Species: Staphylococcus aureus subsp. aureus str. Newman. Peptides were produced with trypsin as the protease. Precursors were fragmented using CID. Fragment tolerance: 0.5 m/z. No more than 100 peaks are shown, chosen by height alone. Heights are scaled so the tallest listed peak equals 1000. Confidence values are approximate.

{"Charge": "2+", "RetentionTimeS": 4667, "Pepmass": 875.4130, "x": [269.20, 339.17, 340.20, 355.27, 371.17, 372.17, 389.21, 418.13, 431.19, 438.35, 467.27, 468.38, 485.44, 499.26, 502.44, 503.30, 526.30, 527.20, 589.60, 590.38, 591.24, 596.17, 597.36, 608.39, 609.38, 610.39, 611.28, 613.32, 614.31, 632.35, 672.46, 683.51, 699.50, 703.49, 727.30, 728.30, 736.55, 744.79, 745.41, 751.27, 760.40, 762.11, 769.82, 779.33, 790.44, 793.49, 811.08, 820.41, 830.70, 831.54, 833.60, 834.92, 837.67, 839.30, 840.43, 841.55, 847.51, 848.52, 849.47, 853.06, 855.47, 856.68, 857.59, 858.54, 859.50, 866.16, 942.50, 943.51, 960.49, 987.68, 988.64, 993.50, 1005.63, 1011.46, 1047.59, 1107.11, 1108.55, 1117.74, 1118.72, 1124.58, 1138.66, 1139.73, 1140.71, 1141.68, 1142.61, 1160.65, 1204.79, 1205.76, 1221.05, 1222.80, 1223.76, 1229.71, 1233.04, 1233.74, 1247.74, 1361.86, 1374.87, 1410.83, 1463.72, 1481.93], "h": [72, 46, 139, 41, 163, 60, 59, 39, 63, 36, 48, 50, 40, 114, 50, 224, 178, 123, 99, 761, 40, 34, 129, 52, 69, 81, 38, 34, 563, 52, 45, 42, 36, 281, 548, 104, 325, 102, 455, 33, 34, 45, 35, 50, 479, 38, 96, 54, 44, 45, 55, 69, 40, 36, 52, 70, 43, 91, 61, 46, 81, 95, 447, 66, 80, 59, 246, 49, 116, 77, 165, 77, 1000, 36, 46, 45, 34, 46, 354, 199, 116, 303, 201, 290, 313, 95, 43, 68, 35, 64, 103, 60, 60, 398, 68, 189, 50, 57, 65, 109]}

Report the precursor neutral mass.
1748.811 Da, which is the difference m/z − 1.00728 multiplied by 2.

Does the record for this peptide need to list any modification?
Yes. The peptide carries the following: a heavy SILAC label on K16.

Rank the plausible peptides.
EMQQDLQSSISYAGGK(+8.01), 0.99

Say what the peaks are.
y3: 269.20
y4: 340.20
y6: 590.38
y7: 703.49
y8: 790.44
y10: 1005.63
y11: 1118.72
y12: 1233.74
y13: 1361.86
y15 2+: 811.08
b3: 389.21
b5: 632.35
b6: 745.41
b8: 960.49
b9: 1047.59
b10: 1160.65
b11: 1247.74
b12: 1410.83
y5-H2O: 485.44
y9-H2O: 859.50
y10-H2O: 987.68
y10-NH3: 988.64
y14-H2O 2+: 736.55
b3-H2O: 371.17
b4-H2O: 499.26
b5-H2O: 614.31
b6-H2O: 727.30
b7-H2O: 855.47
b8-H2O: 942.50
b10-H2O: 1142.61
b11-H2O: 1229.71
b13-H2O: 1463.72
y5 or y10 2+: 503.30
y6 iso1: 591.24

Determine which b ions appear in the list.
b3, b5, b6, b8, b9, b10, b11 and b12.

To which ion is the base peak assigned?
mz=1005.63; ion=y10; description=the last 10 residues (QSSISYAGGK), charge 1+

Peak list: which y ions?
y3, y4, y6, y7, y8, y10, y11, y12, y13 and y15.

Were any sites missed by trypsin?
Count: 0.